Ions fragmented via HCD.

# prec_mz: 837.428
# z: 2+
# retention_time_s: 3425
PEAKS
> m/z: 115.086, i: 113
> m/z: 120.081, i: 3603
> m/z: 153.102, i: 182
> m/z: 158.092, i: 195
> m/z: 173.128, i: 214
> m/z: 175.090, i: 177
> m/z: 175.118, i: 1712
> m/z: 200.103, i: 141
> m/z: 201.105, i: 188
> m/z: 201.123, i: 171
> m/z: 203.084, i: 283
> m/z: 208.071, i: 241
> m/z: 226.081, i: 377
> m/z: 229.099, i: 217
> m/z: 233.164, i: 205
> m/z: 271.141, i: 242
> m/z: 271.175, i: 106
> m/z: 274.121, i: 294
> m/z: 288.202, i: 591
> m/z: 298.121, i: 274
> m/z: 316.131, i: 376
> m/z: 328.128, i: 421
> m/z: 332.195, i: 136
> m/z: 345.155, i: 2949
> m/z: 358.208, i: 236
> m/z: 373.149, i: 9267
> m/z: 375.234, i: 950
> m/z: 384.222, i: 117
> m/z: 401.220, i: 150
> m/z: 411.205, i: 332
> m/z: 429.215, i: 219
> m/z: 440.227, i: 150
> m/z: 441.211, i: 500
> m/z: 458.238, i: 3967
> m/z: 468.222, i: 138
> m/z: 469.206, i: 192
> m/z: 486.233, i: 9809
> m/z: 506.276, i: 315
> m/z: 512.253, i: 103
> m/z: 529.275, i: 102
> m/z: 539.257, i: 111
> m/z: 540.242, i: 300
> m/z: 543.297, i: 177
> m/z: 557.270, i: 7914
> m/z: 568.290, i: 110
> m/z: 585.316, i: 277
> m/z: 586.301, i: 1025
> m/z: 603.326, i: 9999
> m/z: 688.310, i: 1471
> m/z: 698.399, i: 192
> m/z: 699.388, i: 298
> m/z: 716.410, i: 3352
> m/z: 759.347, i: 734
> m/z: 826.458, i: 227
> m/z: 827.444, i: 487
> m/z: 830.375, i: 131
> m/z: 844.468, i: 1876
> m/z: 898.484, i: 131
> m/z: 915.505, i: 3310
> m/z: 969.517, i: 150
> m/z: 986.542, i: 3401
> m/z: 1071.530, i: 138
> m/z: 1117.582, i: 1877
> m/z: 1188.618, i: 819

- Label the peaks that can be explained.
  120.081 (F immonium), 158.092 (y1-NH3), 173.128 (internal SI-CO), 175.090 (internal AM-CO), 175.118 (y1), 200.103 (internal AQ), 201.105 (internal PM-CO), 201.123 (internal SI), 203.084 (internal AM), 208.071 (b2-H2O), 226.081 (b2), 229.099 (internal PM), 271.141 (internal AAQ), 271.175 (y2-NH3), 274.121 (internal AMA), 288.202 (y2), 298.121 (internal PMS-H2O), 316.131 (internal PMS), 332.195 (internal FLA), 345.155 (a3), 358.208 (y3-NH3), 373.149 (b3), 375.234 (y3), 384.222 (internal AAQL), 429.215 (internal LPMS), 458.238 (a4), 468.222 (b4-H2O), 469.206 (b4-NH3), 486.233 (b4), 506.276 (y4), 529.275 (a5), 539.257 (b5-H2O), 540.242 (b5-NH3), 557.270 (b5), 585.316 (y5-H2O), 586.301 (y5-NH3), 603.326 (y5), 688.310 (b6), 698.399 (y6-H2O), 699.388 (y6-NH3), 716.410 (y6), 759.347 (b7), 826.458 (y7-H2O), 827.444 (y7-NH3), 844.468 (y7), 898.484 (y8-NH3), 915.505 (y8), 969.517 (y9-NH3), 986.542 (y9), 1071.530 (b10), 1117.582 (y10), 1188.618 (y11)

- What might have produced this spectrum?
  * (-17.03)-QNFLAMAAQLPMSIR [almost certain]

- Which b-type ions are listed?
  b2, b3, b4, b5, b6, b7 and b10.

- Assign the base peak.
  That's y5 at m/z 603.326, in other words the last 5 residues (PMSIR), charge 1+.